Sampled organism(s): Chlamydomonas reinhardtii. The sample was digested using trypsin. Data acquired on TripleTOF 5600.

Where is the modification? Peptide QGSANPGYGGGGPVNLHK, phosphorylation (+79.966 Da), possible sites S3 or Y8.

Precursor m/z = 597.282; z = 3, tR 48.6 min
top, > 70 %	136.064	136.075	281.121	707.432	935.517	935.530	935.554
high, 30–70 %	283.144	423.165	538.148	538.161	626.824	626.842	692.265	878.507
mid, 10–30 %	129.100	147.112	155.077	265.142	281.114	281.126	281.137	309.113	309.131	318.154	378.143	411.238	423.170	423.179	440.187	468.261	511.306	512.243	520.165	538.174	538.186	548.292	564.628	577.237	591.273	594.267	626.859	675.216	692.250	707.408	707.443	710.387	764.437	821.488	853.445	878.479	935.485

b5 at 538.161, y13++ at 626.824 and b7 at 692.250 can be explained by S3 but not by Y8. The modification resides on S3; written in full, QGS(+79.97)ANPGYGGGGPVNLHK.

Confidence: 0.99
Explained peaks: 136.075 = imm(Y); 147.112 = y1; 283.144 = internal-ANP; 411.238 = y8++; 440.187 = b5-H3PO4; 468.261 = y10++; 511.306 = y4; 520.165 = b5-H2O; 538.161 = b5; 564.628 = parent-H3PO4+++; 591.273 = parent-H2O+++; 594.267 = b7-H3PO4; 626.824 = y13++; 675.216 = b7-NH3; 692.250 = b7; 707.432 = y6; 764.437 = y7; 878.479 = y9; 935.517 = y10